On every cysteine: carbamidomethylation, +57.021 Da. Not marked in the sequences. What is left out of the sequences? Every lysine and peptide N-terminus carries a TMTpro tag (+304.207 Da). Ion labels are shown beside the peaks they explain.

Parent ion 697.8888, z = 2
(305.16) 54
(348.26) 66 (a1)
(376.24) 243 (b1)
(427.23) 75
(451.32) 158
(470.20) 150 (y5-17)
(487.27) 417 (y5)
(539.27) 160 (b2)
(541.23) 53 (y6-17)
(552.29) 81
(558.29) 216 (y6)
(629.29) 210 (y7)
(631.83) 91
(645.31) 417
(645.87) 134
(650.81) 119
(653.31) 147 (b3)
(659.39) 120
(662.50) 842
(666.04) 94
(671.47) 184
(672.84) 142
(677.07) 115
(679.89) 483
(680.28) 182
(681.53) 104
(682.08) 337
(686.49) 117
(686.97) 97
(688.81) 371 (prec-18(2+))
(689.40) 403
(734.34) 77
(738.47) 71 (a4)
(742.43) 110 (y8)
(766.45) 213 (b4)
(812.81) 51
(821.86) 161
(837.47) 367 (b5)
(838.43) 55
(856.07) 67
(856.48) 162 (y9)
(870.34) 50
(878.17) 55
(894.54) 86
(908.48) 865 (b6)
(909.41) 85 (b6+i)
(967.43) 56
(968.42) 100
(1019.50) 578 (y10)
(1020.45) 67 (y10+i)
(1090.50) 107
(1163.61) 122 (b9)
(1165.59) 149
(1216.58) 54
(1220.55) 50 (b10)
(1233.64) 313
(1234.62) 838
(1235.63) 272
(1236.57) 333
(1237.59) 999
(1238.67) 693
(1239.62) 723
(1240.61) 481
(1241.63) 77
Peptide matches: {"AYNLAAPASGR": "99%"}
Modified residues: only the fixed ones
Molecular formula: C55[13C]7H100N16[15N]2O18
Error: -0.6 ppm
Matched intensity: 32%
Bonds covered: 8 of 10
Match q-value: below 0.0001
From protein: Transcription termination factor Rho (rho, A0A291QGB5)
Residues: 523-533

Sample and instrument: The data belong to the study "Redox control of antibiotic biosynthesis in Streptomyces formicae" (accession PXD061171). Sample organism: Streptomyces formicae. Experimental condition: material: whole-cell biomass; medium: SFM agar; time: 5 days growth. Enzyme: trypsin. Which instrument and fragmentation? Orbitrap Eclipse and CID. MS2 resolution: low (0.5 m/z tolerance).